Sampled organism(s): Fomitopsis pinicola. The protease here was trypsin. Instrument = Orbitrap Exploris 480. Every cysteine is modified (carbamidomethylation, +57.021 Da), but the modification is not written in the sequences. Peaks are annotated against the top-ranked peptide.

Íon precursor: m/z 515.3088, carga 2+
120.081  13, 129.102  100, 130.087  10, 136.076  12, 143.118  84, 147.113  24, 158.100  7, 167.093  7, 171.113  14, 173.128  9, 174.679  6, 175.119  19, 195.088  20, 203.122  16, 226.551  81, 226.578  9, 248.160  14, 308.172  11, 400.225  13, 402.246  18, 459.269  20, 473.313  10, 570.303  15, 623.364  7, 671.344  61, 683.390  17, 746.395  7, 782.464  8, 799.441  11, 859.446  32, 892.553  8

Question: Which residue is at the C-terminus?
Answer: That is lysine (K).

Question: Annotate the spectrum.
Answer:
y1-H2O: 129.102
y1-NH3: 130.087
Imm-Y: 136.076
y1: 147.113
a2: 167.093
b2: 195.088
y2: 248.160
b3: 308.172
b5: 570.303
b6: 683.390
b7: 782.464
y8: 892.553

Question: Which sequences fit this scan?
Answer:
1. HGIVYLVTK 0.99